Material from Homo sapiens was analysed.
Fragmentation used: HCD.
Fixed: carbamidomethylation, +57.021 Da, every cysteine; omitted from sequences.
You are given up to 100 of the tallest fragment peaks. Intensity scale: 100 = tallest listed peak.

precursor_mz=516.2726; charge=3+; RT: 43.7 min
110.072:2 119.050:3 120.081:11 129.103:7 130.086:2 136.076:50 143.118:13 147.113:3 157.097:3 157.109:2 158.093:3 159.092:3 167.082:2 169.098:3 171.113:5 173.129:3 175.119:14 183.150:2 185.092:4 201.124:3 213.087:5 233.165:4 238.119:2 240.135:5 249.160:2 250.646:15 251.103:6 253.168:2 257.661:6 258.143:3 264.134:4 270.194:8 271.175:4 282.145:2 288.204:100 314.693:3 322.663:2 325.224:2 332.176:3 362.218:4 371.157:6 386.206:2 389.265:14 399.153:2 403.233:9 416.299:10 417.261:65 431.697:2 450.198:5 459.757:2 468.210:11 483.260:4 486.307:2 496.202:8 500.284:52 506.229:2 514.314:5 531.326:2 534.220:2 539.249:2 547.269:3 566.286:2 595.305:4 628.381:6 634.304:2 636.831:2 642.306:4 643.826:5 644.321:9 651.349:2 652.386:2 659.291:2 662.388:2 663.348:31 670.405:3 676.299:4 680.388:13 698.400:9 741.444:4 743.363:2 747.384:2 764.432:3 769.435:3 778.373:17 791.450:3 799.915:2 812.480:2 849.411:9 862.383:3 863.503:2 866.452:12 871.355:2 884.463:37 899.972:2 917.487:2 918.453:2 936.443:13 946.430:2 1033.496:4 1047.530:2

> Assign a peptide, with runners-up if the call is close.
RLFPPSADYPDLR - secure

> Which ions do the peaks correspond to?
120.081 (imm(F)) | 136.076 (imm(Y)) | 157.097 (int PS-CO) | 157.109 (y1-H2O) | 158.093 (y1-NH3) | 167.082 (int PS-H2O) | 175.119 (y1) | 185.092 (int PS) | 213.087 (int PD) | 250.646 (y4^2) | 253.168 (b2-NH3) | 257.661 (b4^2) | 264.134 (int PPS-H2O) | 270.194 (b2) | 271.175 (y2-NH3) | 282.145 (int PPS) | 288.204 (y2) | 332.176 (y5^2) | 371.157 (int PSAD) | 386.206 (y3-NH3) | 389.265 (a3) | 403.233 (y3) | 417.261 (b3) | 468.210 (int PPSAD) | 483.260 (y4-NH3) | 500.284 (y4) | 514.314 (b4) | 534.220 (int PSADY) | 663.348 (y5) | 670.405 (a6) | 680.388 (b6-H2O) | 698.400 (b6) | 741.444 (a7) | 769.435 (b7) | 778.373 (y6) | 849.411 (y7) | 866.452 (b8-H2O) | 884.463 (b8) | 936.443 (y8) | 1033.496 (y9) | 1047.530 (b9)

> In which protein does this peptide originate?
Creatine kinase S-type, mitochondrial (CKMT2, P17540), residues 46 to 58.

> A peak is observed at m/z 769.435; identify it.
The peak at m/z 769.435 comes from b7, that is, the first 7 residues (RLFPPSA), charge 1+.